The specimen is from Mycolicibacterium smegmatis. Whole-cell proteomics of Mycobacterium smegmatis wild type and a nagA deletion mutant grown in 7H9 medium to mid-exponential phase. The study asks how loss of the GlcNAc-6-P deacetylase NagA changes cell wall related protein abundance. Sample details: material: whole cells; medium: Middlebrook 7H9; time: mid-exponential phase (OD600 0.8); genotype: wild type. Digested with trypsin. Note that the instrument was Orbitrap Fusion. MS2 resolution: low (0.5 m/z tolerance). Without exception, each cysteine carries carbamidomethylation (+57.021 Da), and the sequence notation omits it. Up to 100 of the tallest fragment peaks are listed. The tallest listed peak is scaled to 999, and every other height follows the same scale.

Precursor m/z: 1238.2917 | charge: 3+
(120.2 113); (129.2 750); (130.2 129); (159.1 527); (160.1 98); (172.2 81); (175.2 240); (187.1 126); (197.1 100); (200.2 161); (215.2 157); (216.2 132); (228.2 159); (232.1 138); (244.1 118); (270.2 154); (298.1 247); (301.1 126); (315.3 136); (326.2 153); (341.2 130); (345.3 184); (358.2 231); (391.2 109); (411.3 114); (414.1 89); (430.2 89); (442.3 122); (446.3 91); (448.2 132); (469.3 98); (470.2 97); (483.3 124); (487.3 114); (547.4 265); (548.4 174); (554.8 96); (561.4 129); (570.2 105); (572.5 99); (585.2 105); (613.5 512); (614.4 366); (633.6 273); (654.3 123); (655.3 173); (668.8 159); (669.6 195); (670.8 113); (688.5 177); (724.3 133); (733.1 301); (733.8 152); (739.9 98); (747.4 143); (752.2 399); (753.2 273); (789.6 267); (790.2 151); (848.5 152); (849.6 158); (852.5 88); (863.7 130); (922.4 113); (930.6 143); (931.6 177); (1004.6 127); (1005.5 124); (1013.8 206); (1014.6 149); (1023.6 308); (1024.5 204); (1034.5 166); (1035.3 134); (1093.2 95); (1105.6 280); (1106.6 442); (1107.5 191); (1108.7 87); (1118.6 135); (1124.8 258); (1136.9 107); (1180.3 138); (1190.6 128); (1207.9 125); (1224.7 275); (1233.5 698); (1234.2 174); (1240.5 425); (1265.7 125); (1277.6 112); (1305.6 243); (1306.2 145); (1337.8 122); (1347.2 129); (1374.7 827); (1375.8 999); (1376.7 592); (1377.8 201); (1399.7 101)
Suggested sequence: LTELRPPTDLEAQLFENGWKPGDAWTAETTLGR
Confidence in the match: high, 99%
Other contenders: none close
Mods: none
Chemical formula: C166H254N44O53
Share of listed intensity explained: 32%
Taxon: Mycolicibacterium smegmatis
Precursor neutral mass: 3711.853 Da
Residues the ladder does not order: L1-T2, E3-R5, P6-D9, L10-E11, A12-Q13, L14-E16, N17-W19, G22-D23, A27-E28
Matched peaks: 1374.7: y_13 | 159.1: immonium W | 613.5: b_5 | 752.2: y_14^2 | 1023.6: b_9 | 733.1: b_13^2 | 1105.6: y_10 | 1224.7: y_22^2 | 633.6: b_11^2 | 789.6: b_14^2 or b_7-H2O | 547.4: y_5 | 175.2: y_1 | 1024.5: b_9 isotope | 345.3: y_3 | 1034.5: y_9 | 215.2: b_2 | 326.2: b_3-H2O | 848.5: y_8 | 747.4: y_7 | 930.6: y_17^2 | 232.1: y_2 | 1265.7: b_11 | 120.2: immonium F | 1277.6: y_12 | 446.3: y_4